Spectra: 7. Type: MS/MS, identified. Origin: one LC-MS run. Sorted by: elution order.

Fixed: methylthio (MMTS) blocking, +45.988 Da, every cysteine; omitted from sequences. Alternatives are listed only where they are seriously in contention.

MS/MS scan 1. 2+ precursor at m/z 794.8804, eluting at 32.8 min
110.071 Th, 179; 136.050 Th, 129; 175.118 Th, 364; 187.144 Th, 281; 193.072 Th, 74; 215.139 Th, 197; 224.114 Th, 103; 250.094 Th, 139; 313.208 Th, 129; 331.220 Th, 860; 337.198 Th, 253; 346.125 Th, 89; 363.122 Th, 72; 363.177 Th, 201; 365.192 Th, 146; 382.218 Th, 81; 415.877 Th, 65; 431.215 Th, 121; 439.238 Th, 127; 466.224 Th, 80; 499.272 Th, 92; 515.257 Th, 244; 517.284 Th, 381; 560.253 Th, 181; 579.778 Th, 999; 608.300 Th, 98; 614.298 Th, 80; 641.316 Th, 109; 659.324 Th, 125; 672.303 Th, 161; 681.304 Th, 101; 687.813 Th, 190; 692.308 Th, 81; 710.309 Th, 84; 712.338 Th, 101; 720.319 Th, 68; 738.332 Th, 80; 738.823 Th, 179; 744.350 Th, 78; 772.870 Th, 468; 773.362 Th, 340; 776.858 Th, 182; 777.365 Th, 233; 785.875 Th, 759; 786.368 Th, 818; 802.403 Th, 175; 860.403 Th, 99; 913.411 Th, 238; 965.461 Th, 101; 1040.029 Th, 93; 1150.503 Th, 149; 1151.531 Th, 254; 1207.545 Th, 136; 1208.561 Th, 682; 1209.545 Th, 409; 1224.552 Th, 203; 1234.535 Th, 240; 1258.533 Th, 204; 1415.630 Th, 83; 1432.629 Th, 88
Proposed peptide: TLTDEVNSPDADRR (0.99)
Formula: C63H105N21O27 | Bond coverage: 10 of 13 | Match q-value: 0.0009
Ions assigned:
175.118  y1
187.144  a2
215.139  b2
313.208  y2-18
331.220  y2
346.125  internal TDE
431.215  b4
499.272  y4-18
515.257  y9^2
517.284  y4
560.253  b5
579.778  y10^2
614.298  y5-18
641.316  b6-18
659.324  b6
687.813  y12^2
712.338  y6-17
744.350  y13^2
773.362  b7
785.875  p-18^2
786.368  p-17^2
860.403  b8
913.411  y8-17
1258.533  b12

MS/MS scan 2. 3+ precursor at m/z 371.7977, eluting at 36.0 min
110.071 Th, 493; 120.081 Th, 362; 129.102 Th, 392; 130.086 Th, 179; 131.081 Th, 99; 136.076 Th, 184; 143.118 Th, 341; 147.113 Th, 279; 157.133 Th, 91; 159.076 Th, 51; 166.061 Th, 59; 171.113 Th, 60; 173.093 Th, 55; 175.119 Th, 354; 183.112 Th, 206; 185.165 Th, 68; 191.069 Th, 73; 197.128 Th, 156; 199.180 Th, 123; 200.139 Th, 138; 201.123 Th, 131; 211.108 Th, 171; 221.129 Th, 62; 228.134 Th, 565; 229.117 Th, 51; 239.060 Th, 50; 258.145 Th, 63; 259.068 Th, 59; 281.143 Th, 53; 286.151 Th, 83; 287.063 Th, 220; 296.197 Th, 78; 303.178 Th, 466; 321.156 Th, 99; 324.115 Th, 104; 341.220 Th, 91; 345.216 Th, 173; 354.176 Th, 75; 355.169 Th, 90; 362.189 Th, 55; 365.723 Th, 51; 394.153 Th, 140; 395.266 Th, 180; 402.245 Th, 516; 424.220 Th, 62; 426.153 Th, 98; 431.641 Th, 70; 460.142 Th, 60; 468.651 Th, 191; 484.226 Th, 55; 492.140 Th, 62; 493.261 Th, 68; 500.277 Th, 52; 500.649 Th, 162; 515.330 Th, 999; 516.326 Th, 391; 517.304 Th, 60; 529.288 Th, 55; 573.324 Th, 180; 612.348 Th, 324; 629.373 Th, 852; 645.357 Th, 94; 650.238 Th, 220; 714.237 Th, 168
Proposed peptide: LCHNEM[Oxidation]CR (0.90)
Formula: C40H68N14O13S5 | Bond coverage: 5 of 7 | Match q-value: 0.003
Ions assigned:
110.071  H immonium
175.119  y1
324.115  y2
394.153  y6-64^2
426.153  y6^2
468.651  y7-64^2
492.140  y7-17^2
500.649  y7^2
650.238  y5-64
714.237  y5

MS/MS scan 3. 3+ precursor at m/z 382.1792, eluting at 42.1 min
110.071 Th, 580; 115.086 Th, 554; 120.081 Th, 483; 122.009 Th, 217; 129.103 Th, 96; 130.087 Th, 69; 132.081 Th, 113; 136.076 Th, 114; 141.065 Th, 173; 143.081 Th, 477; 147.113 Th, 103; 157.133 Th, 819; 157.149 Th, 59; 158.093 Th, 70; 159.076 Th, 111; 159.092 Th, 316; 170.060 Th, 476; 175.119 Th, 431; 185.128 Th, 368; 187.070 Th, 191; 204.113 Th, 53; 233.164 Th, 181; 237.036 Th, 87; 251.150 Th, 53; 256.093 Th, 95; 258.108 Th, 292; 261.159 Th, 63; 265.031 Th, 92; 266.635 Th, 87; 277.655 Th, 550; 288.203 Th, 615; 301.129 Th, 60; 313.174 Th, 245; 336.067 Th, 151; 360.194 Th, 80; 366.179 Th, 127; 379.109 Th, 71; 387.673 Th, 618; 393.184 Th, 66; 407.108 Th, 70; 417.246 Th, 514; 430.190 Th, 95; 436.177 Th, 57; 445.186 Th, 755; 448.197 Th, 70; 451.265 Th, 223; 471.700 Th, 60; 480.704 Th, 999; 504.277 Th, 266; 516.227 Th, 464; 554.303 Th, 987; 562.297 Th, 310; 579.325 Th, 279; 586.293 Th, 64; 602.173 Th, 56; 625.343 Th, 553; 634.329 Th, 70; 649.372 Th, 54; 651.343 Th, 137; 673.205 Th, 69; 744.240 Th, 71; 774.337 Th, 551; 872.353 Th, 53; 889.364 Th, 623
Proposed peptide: LAADCAHELR (0.99)
Formula: C46H77N15O15S2 | Bond coverage: 9 of 9 | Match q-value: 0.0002
Ions assigned:
110.071  H immonium
115.086  internal AA-28
143.081  internal AA
157.133  a2
158.093  y1-17
159.076  internal AD-28
175.119  y1
185.128  b2
187.070  internal AD
237.036  internal DC-28
258.108  internal AAD
265.031  internal DC
277.655  y4^2
288.203  y2
313.174  y5^2
336.067  internal ADC
387.673  y6^2
417.246  y3
436.177  y7-18^2
445.186  y7^2
471.700  y8-18^2
480.704  y8^2
516.227  y9^2
554.303  y4
625.343  y5
774.337  y6
889.364  y7

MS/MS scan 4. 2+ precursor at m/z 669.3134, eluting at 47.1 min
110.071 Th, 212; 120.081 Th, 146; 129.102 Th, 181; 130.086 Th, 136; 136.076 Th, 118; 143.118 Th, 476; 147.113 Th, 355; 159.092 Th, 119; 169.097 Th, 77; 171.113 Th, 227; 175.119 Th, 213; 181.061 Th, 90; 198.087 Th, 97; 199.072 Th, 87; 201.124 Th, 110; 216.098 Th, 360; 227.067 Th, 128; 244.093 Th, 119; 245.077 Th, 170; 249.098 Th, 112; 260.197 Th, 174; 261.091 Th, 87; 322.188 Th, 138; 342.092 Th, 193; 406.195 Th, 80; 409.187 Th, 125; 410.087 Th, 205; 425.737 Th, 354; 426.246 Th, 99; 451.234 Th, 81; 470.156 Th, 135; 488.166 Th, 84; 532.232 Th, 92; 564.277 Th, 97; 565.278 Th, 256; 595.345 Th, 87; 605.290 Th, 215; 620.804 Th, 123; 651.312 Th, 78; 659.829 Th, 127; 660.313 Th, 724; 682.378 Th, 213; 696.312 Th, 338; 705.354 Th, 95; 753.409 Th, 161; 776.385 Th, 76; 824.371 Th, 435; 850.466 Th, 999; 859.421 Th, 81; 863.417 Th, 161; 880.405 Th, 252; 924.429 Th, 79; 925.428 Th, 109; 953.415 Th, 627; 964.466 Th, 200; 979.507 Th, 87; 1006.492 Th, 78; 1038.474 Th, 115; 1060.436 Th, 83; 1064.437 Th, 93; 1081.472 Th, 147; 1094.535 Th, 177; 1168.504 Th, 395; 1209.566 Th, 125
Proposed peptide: QDDEPASSTFIK (0.99)
Formula: C57H88N14O23 | Bond coverage: 9 of 11 | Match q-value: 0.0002
Ions assigned:
120.081  F immonium
129.102  y1-18
130.086  y1-17
147.113  y1
169.097  internal PA
216.098  a2
227.067  b2-17
244.093  b2
245.077  internal DE
260.197  y2
342.092  b3-17
425.737  y8^2
470.156  b4-18
488.166  b4
595.345  y5
605.290  y11^2
660.313  p-18^2
682.378  y6
753.409  y7
850.466  y8
979.507  y9
1094.535  y10
1209.566  y11
Apparently also in the isolation window: GISQEQMNEFR, 2+, precursor 669.81. Ions: b2 171.113, y1 175.119, y2 322.188, y5 696.312, y6 824.371, y7 953.415, y8 1081.472, y9 1168.504

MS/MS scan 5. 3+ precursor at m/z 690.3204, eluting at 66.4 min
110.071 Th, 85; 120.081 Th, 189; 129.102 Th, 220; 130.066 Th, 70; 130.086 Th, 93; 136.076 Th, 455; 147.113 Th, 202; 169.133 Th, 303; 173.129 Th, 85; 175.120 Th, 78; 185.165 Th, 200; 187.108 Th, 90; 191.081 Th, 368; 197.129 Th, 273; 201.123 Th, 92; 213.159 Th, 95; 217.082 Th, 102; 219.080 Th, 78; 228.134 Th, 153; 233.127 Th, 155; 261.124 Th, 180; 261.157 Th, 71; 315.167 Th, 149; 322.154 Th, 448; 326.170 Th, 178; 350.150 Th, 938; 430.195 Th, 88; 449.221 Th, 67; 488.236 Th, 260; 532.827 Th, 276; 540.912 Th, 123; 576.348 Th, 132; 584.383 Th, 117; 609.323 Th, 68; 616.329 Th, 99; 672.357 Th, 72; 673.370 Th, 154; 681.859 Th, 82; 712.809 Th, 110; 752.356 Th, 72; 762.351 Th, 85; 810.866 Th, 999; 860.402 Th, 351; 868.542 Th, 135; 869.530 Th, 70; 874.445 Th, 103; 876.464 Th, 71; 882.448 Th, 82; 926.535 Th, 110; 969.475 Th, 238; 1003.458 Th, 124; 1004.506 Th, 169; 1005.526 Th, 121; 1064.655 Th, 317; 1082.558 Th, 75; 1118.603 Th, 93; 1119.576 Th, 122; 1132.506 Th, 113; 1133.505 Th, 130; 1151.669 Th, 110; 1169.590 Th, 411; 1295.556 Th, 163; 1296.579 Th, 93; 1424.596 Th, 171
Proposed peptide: YWVPVEYEEEEKPEDK (0.99)
Formula: C95H133N19O33 | Bond coverage: 9 of 15 | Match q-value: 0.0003
Ions assigned:
129.102  y1-18
130.086  y1-17
136.076  Y immonium
147.113  y1
169.133  internal VP-28
197.129  internal VP
322.154  a2
326.170  internal PVE
350.150  b2
449.221  b3
488.236  y4
540.912  y13^3
616.329  y5
712.809  y11^2
810.866  y13^2
860.402  y14^2
1003.458  y8
1132.506  y9
1133.505  y9 iso1
1295.556  y10
1424.596  y11

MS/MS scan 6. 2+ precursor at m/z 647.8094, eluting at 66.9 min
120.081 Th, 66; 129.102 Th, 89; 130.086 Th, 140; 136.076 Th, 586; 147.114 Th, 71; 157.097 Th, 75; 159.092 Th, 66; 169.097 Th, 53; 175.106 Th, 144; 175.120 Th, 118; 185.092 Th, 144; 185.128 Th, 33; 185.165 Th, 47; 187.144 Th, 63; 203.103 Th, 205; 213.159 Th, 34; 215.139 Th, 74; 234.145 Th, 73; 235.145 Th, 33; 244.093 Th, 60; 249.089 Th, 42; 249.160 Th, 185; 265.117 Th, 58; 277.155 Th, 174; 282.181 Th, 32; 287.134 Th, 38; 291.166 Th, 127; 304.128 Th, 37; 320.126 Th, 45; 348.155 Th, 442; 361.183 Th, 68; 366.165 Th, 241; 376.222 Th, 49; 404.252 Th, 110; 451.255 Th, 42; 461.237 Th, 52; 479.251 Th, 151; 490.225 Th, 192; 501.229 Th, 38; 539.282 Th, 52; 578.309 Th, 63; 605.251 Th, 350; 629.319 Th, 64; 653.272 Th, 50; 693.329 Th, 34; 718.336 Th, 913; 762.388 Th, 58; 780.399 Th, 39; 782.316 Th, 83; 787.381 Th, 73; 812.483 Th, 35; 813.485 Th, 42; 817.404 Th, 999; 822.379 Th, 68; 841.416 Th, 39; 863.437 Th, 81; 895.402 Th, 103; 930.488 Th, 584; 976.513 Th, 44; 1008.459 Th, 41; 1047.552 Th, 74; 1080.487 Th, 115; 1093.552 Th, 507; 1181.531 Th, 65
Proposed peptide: ITGQLESLECR (0.90)
Formula: C52H91N15O19S2 | Bond coverage: 6 of 10 | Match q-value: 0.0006
Ions assigned:
175.120  y1
187.144  a2
215.139  b2
653.272  y5
782.316  y6
895.402  y7
1080.487  y9
1181.531  y10

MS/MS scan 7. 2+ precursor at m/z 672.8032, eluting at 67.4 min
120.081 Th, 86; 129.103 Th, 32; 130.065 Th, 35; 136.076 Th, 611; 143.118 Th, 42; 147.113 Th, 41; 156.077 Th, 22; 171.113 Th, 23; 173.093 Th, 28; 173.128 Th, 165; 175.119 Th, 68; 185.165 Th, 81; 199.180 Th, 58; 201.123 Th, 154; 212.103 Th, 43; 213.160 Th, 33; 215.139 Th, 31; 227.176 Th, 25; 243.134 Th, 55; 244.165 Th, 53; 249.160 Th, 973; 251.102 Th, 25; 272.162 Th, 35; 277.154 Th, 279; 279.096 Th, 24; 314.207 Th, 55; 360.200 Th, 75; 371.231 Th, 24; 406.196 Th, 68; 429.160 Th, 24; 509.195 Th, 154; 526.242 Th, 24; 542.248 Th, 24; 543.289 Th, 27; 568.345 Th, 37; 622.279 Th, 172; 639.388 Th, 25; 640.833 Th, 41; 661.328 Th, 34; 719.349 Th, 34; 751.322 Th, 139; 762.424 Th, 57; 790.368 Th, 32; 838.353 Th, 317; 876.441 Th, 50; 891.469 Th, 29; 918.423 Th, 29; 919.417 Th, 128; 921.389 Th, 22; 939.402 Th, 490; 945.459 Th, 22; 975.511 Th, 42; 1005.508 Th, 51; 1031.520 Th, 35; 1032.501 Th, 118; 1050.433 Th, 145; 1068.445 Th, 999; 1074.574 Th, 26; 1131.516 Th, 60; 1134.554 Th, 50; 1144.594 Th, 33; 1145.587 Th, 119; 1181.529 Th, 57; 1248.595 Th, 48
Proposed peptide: YIETSELCGGAR (0.99)
Formula: C55H89N15O20S2 | Bond coverage: 9 of 11 | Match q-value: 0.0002
Ions assigned:
136.076  Y immonium
175.119  y1
215.139  internal IE-28
243.134  internal IE
249.160  a2
277.154  b2
360.200  y4
406.196  b3
509.195  y5
622.279  y6
751.322  y7
838.353  y8
921.389  y9-18
939.402  y9
1050.433  y10-18
1068.445  y10
1181.529  y11

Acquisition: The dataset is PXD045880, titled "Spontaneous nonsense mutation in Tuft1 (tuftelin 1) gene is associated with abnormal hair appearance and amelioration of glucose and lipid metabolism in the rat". Source species: Rattus norvegicus. Sample conditions: strain: BXH6 recombinant inbred; material: liver; genotype: Tuft1 nonsense mutant. The protein sample was treated with trypsin for digestion. Mass spectrometer: Orbitrap Exploris 480. Fragmentation method: HCD.